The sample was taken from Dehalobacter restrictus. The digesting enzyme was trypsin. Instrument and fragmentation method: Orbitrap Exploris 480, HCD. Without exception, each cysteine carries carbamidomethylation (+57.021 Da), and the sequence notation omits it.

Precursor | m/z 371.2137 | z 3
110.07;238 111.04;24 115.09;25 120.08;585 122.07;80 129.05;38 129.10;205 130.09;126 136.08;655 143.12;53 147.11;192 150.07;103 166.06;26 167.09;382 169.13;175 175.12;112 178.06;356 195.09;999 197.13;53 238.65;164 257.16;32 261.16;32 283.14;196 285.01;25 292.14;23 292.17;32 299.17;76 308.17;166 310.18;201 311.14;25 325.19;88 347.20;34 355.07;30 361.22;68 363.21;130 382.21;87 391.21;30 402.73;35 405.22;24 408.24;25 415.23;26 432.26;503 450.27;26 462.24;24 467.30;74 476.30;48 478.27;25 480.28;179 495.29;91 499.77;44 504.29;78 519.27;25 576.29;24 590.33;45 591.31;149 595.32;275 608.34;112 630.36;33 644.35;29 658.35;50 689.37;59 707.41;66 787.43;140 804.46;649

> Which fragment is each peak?
y1 at 147.11; y2 at 310.18; y4 at 480.28; y5 at 608.34; y6 at 707.41; y7 at 804.46; y7^2 at 402.73; y9^2 at 499.77; b3 at 308.17; b4 at 405.22; b5 at 504.29; b7 at 689.37; y1-H2O at 129.10; y1-NH3 at 130.09; y2-H2O at 292.17; y5-NH3 at 591.31; y7-NH3 at 787.43; a2 at 143.12; a5 at 476.30; internal-GHP at 292.14; internal-QGL at 299.17; internal-PVQ at 325.19; internal-PVQG at 382.21; internal-GHPV at 391.21; internal-QGLY at 462.24; internal-PVQGL at 495.29; internal-PVQGLY at 658.35; Imm-H at 110.07; Imm-Y at 136.08

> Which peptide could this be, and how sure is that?
IGHPVQGLYK (firm)

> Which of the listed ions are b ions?
b3, b4, b5 and b7.